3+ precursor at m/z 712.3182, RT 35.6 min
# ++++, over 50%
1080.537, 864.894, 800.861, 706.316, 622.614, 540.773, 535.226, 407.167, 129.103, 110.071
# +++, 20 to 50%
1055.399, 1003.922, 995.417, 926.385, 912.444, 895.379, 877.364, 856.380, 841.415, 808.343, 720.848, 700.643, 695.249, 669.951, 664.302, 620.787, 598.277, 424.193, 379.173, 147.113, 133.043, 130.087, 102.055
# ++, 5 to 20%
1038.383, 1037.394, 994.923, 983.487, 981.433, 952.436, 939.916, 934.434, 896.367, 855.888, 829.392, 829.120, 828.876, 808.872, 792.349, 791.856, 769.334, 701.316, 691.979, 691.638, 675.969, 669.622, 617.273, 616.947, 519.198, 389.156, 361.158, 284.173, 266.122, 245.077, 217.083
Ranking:
1. AN[Ammonia-loss]THQC[Carbamidomethyl]LSC[Carbamidomethyl]PAASRPGC[Carbamidomethyl]HK (confidence 0.55)
2. ANTHQ[Ammonia-loss]C[Carbamidomethyl]LSC[Carbamidomethyl]PAASRPGC[Carbamidomethyl]HK (confidence 0.15)
Observed mass: 2133.933 Da
Fragment ions under the best match: Imm-H 110.071; precursor-H2O+++ 706.316; y14++ 800.861; y10++ 540.773; y16+++ 622.614; b4 407.167; y10 1080.537; y1-H2O 129.103; b5 535.226; y15++ 864.894; y1 147.113; y8 912.444; y15-NH3++ 856.380; b6 695.249; Imm-C(cam) 133.043; y12++ 664.302; b7 808.343; a4 379.173; b18++ M+1 995.417; b8-H2O 877.364; y13++ 720.848; y5 598.277; b17++ 926.385; b8 895.379; b9 1055.399; y11++ 620.787; y1-NH3 130.087; y7 841.415; y14-H2O++ 791.856; b18++ 994.923; b9-H2O 1037.394; y14-NH3++ 792.349; b14++ 769.334; y15-H2O++ 855.888; y2 284.173; y9 983.487; b4-H2O 389.156; HQ internal 266.122; b9-NH3 1038.383; b9-H2O++ 519.198; b15-H2O++ 808.872

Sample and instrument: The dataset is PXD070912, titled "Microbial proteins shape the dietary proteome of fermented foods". The proteins had been digested by trypsin. MS instrument: Orbitrap Exploris 480 | fragmentation: HCD.